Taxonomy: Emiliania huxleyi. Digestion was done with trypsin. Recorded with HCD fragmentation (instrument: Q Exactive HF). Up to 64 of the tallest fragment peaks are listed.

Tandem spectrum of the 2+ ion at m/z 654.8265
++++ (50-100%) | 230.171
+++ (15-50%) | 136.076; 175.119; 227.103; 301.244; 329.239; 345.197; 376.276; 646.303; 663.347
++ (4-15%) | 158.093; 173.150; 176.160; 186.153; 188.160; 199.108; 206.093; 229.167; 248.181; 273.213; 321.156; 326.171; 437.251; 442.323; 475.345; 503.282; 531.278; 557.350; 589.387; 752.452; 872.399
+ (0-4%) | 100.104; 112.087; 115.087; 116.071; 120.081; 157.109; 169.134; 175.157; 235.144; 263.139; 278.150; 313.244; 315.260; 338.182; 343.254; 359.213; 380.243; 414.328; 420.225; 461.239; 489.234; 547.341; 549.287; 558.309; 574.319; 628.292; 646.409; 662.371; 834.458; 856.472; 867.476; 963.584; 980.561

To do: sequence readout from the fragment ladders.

A neutral mass of 1307.638 Da follows from the precursor at m/z 654.8265 with charge 2+.

y ions in order from the C-terminus, measured from water plus a proton (19.018):
y1 175.119: +156.101 = R
y2 338.182: +163.063 = Y
y3 437.251: +99.069 = V
y5 663.347: +226.096 = a gap that fits E + P (order open)
Difference between MH+ and the last y ion: 645.30 = a stretch that the mass alone does not identify

The b series goes from the N-terminus, and its starting value is a proton (1.007):
b1 345.197: +344.190 = D with the terminal +229.16
b2 531.278: +186.081 = W
b3 646.303: +115.025 = D
b5 872.399: +226.096 = a gap that fits E + P (order open)
The last b ion falls 418.24 short of MH+ minus water, which corresponds to a stretch that the mass alone does not identify

Result: [TMT6plex]-DWD[gap 226.096]VYR, incomplete where a mass is shown.

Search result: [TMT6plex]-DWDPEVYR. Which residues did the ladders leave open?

226.096 Da is PE, whose residues add up to 226.095.
Whole peptide: calculated 1307.635 Da, measured 1307.638.

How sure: near certain, 99%
Peak labels:
230.171	whole tag
663.347	y5
345.197	b1
646.303	b3
175.119	y1
136.076	Y immonium
437.251	y3
326.171	PEV internal
158.093	y1-17
872.399	b5
503.282	a2
531.278	b2
321.156	y2-17
420.225	y3-17
338.182	y2
489.234	PEVY internal
112.087	R-17 immonium
157.109	y1-18
628.292	b3-18
Likely co-fragmented peptide: [TMT6plex]-VIDYNVK[TMT6plex] (2+, m/z 654.90): y1 376.276, b2 442.323, y2 475.345, b3 557.350, y3 589.387, y4 752.452, b5 834.458, y5 867.476, y6 980.561